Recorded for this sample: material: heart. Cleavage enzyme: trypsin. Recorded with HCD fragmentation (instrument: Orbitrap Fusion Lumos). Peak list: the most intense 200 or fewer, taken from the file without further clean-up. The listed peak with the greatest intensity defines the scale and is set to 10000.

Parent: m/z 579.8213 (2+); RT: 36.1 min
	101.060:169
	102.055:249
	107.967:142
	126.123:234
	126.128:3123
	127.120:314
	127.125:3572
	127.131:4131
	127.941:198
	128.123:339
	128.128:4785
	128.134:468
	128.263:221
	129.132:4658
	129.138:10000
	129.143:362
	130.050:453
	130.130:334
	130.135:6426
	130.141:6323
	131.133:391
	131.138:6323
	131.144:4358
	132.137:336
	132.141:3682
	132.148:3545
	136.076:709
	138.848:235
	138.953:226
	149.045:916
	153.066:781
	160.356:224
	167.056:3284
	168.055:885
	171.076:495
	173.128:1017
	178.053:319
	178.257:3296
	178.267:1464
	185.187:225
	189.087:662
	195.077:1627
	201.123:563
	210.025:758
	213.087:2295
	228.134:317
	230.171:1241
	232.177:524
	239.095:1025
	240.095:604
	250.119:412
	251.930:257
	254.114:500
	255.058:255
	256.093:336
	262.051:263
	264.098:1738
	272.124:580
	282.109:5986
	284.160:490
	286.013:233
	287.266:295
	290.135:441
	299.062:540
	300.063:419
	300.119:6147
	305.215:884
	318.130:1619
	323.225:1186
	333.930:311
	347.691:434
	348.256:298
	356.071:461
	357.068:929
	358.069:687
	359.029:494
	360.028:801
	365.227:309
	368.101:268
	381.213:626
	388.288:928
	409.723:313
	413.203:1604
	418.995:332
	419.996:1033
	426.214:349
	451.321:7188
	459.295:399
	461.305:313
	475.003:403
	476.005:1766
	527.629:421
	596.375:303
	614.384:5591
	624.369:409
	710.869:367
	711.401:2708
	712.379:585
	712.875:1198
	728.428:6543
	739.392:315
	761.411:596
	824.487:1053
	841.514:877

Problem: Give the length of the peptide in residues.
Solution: Its length is 7 residues.

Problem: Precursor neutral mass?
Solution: 1157.628 Da, which is the difference m/z − 1.00728 multiplied by 2.

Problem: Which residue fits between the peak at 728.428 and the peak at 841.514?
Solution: The gap equals 113.086 and corresponds to leucine or isoleucine (L/I), which has a residue mass of 113.084.

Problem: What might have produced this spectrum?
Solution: [+42.0106]-STSLNYK[+304.2071] [99%]

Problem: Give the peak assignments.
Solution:
  102.055 a1
  126.123 reporter ion
  126.128 reporter ion
  127.120 reporter ion
  127.125 reporter ion
  127.131 reporter ion
  128.123 reporter ion
  128.128 reporter ion
  128.134 reporter ion
  129.132 reporter ion
  129.138 reporter ion
  129.143 reporter ion
  130.130 reporter ion
  130.135 reporter ion
  130.141 reporter ion
  131.133 reporter ion
  131.138 reporter ion
  131.144 reporter ion
  132.137 reporter ion
  132.141 reporter ion
  132.148 reporter ion
  136.076 imm. Y
  171.076 internal TS-18
  173.128 internal SL-28
  189.087 internal TS
  201.123 internal SL
  213.087 b2-18
  228.134 internal LN
  290.135 a3
  300.119 b3-18
  305.215 tag ion
  318.130 b3
  413.203 b4-18
  451.321 y1
  596.375 y2-18
  614.384 y2
  711.401 y3-17
  728.428 y3
  824.487 y4-17
  841.514 y4

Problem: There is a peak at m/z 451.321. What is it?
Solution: Peak m/z 451.321 -> y1: the last residue (K), charge 1+.

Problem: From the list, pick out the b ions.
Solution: b3.